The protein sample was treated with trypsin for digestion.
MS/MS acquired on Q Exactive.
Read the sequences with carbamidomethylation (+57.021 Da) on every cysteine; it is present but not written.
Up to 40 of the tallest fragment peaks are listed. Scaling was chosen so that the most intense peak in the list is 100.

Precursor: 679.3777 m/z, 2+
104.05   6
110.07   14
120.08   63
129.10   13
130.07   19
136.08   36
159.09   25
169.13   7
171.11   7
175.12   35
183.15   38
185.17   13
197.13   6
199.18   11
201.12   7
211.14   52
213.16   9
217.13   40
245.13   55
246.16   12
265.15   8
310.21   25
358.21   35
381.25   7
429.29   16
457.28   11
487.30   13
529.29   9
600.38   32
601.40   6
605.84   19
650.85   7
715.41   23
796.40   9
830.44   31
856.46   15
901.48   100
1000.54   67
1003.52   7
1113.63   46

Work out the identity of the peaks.
  901.48 y9
  1000.54 y10
  120.08 imm(F)
  245.13 b2
  211.14 PL internal
  1113.63 y11
  217.13 a2
  183.15 PL-CO internal
  175.12 y1
  358.21 b3
  600.38 y6
  830.44 y8
  310.21 PLV internal
  715.41 y7
  605.84 y12++
  429.29 a4
  185.17 LV-CO internal
  487.30 y5
  246.16 y2
  457.28 b4
  213.16 LV internal
  171.11 VA internal
  381.25 PLVA internal

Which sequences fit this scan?
1. FPLVADDLGLAAR	0.99